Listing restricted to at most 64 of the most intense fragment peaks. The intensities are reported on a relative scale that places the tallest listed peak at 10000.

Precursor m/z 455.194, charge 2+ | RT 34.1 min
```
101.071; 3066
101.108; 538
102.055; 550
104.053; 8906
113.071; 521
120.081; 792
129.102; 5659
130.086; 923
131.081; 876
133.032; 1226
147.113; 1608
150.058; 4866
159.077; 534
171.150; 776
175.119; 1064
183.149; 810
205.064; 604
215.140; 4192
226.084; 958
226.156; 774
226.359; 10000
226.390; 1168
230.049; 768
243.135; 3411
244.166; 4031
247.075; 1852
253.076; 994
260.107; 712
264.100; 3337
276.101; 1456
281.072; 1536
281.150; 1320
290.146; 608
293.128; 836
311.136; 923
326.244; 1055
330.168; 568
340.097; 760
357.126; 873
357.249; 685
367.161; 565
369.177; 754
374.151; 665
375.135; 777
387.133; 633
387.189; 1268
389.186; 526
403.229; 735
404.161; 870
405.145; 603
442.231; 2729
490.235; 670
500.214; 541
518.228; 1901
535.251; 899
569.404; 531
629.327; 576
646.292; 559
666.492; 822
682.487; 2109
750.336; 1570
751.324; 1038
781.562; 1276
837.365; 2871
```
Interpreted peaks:
- 101.071: imm. Q
- 102.055: imm. E
- 104.053: imm. M
- 150.058: y1+
- 215.140: a2+
- 243.135: b2+
- 247.075: y2-NH3+
- 264.100: y2+
- 276.101: int(SGM)
- 330.168: b3+
- 369.177: b4-H2O+
- 374.151: y3-H2O+
- 375.135: y3-NH3+
- 387.189: b4+
- 404.161: int(SGMQ)
- 405.145: int(ESGM)
- 490.235: a5+
- 500.214: b5-H2O+
- 518.228: b5+
- 646.292: b6+
Match: LESGMQNM
Confidence in the match: 99%
Modified residues: none
Share of listed intensity explained: 40%
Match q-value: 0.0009
Source protein: Keratin, type II cytoskeletal 8 (KRT8, P05787)
Measured neutral mass: 908.373 Da
Peptide ends: one end was not made by the enzyme
Residues whose order the peaks leave open: L1-E2

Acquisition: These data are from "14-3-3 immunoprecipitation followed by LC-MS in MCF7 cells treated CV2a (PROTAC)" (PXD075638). Species: Homo sapiens. Sample details: strain: MCF7; material: cells; extract: pan-14-3-3 immunoprecipitation. Peptides were generated by digestion with trypsin. Note that the data were acquired on Orbitrap Exploris 480 with HCD fragmentation.